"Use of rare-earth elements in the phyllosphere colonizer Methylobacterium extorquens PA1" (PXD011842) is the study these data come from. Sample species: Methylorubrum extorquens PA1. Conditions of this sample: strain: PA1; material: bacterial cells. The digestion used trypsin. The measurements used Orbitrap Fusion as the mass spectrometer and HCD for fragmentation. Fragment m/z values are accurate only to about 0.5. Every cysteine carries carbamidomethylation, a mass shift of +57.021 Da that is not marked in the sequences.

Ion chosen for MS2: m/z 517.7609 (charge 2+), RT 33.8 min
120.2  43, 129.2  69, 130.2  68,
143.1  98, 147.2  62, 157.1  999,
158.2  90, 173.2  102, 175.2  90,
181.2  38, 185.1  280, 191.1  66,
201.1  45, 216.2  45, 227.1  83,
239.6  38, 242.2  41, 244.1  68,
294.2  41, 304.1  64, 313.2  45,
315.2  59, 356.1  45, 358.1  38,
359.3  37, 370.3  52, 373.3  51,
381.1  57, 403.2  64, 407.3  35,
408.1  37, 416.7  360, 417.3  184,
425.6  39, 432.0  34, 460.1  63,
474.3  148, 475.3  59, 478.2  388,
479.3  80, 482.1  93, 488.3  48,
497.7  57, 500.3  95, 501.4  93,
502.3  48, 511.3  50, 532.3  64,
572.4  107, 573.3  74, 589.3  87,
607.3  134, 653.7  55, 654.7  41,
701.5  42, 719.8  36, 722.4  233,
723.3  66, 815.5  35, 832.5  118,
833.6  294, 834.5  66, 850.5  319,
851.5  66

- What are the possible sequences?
  AIQDEPSFK (99%)

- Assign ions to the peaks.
  y1-H2O (129.2), y1 (147.2), a2 (157.1), b2 (185.1), y4++ (239.6), y2 (294.2), b3 (313.2), y7-H2O++ (416.7), y4 (478.2), y4 isotope (479.3), y8++ (482.1), y5-H2O (589.3), y5 (607.3), y6 (722.4), y7 (850.5), y7 isotope (851.5)

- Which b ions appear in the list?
  b2 and b3.